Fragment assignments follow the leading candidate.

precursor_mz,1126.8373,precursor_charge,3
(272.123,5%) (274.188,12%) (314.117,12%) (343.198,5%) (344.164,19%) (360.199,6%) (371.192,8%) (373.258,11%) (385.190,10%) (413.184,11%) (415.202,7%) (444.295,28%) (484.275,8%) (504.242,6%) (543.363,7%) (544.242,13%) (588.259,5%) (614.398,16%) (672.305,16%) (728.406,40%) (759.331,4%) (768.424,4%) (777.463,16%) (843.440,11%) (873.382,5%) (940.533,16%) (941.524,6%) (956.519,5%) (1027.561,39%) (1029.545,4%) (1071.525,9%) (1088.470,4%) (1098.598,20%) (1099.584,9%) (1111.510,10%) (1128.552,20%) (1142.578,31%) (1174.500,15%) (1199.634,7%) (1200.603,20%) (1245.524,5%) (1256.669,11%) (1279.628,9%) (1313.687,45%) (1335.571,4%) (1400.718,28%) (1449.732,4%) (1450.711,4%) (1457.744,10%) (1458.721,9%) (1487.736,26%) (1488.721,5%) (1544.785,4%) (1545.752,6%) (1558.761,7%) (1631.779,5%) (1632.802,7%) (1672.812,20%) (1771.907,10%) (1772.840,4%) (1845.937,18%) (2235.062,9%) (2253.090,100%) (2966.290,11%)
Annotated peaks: 274.19 = y2 +VR, 373.26 = y3 +V, 444.30 = y4 +A, 543.36 = y5 +V, 614.40 = y6 +A, 777.46 = y7 +Y, 940.53 = y8 +Y, 1027.56 = y9 +S, 1098.60 = y10 +A, 1199.63 = y11 +T, 1256.67 = y12 +G, 1313.69 = y13 +G, 1400.72 = y14 +S, 1457.74 = y15 +G, 1544.79 = y16 +S, 314.12 = b3 +C[Pyro-carbamidomethyl]GL, 413.18 = b4 +V, 385.19 = a4, 344.16 = internal PVM[Oxidation], 415.20 = internal PVM[Oxidation]A, 544.24 = internal PVM[Oxidation]AE, 672.31 = internal PVM[Oxidation]AEQ
Peptide: C[Pyro-carbamidomethyl]GLVPVM[Oxidation]AEQSNSQSC[Carbamidomethyl]SSGSGGTASYYAVAVVR (moderate)
Measured neutral mass: 3377.490 Da

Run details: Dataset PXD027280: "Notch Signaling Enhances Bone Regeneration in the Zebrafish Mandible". Taxon: Danio rerio. The study asks how Notch signaling affects bone regeneration after mandibular injury in zebrafish, using pharmacological Notch inhibition and conditional transgenic Notch stimulation. Proteomics of the regenerating mandible tissue was used to examine how Notch shapes the metabolic landscape of the callus. Proteolysis was carried out with trypsin. Instrument of acquisition: Q Exactive HF. Fragment peaks have been charge-reduced to 1+ wherever their charge could be determined.